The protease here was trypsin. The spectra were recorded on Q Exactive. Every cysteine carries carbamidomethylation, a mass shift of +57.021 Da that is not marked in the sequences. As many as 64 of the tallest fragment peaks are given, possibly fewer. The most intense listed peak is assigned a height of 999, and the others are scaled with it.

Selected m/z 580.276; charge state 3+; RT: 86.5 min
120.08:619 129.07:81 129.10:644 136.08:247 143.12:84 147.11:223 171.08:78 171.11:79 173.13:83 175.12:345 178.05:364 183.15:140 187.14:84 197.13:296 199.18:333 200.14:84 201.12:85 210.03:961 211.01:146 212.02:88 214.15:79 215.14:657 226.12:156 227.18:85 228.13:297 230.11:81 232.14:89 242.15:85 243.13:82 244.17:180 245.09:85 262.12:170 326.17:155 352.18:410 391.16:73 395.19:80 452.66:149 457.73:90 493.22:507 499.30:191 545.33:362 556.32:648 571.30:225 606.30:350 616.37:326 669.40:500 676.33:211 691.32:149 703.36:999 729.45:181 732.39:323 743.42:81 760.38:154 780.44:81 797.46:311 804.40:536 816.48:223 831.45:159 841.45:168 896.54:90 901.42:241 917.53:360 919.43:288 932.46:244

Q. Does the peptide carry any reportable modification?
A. No modification to report.

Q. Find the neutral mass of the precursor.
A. It comes to 1737.806 Da, via (m/z − 1.00728) × 3.

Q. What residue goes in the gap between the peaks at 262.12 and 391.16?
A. The separation is 129.04, consistent with glutamate (E) at residue mass 129.04.

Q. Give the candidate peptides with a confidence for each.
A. FNETTQVDTPLCSAR (prob. 99%)

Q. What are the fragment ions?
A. 120.08 imm(F), 175.12 y(1), 245.09 b(2)-NH3, 262.12 b(2), 352.18 y(6)(2+), 391.16 b(3), 493.22 y(4), 606.30 y(5), 703.36 y(6), 804.40 y(7), 901.42 y(8)-H2O, 919.43 y(8)

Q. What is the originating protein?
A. Inwardly rectifying potassium channel 2, isoform D (Irk2, A0A0B4LHI9), residues 406 to 420 (other genes whose proteins hold it: 1).

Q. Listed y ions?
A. y1, y4, y5, y6, y7 and y8.

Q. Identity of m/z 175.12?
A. m/z 175.12 is due to y(1), that is, the last residue (R), charge 1+.

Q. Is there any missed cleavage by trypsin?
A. No.